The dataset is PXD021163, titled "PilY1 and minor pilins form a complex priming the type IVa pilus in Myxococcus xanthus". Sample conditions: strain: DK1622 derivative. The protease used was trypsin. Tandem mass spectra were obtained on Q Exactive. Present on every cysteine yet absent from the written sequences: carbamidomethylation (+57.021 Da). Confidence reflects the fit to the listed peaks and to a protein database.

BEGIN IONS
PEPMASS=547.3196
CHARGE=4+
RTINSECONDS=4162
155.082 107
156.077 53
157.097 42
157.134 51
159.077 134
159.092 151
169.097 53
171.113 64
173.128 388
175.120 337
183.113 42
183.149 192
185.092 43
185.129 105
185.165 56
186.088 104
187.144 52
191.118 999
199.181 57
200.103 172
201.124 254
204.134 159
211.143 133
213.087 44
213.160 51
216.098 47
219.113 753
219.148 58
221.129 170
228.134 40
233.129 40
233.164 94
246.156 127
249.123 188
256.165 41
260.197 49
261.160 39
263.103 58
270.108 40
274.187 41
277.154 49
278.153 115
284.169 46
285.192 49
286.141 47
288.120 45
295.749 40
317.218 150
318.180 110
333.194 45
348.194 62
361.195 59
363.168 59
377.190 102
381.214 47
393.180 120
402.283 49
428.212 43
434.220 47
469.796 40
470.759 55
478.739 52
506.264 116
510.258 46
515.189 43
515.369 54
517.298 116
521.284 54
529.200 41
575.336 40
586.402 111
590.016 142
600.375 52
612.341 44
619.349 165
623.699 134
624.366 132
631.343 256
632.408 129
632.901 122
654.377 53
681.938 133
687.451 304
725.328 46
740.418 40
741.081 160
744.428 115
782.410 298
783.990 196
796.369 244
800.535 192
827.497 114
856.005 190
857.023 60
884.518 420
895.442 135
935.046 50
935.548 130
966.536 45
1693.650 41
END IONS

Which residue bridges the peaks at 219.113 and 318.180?
The gap amounts to 99.067; the matching residue is valine (V) at residue mass 99.068.

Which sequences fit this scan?
AFVTGGSGFVGRHLLTALKVR 0.99

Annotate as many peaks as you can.
175.120 [y1], 274.187 [y2], 402.283 [y3], 515.369 [y4], 586.402 [y5], 687.451 [y6], 800.535 [y7], 632.408 [y11²⁺], 681.938 [y12²⁺], 783.990 [y14²⁺], 827.497 [y15²⁺], 856.005 [y16²⁺], 884.518 [y17²⁺], 590.016 [y17³⁺], 935.046 [y18²⁺], 623.699 [y18³⁺], 219.113 [b2], 318.180 [b3], 285.192 [y5-NH3²⁺], 191.118 [a2], 216.098 [internal-TGG], 348.194 [internal-FVT]
Probable second peptide in the scan: APLHDFDVLNAELGK, 3+, precursor 546.96. Ions: 169.097 [b2], 204.134 [y2], 317.218 [y3], 517.298 [y5], 631.343 [y6], 744.428 [y7]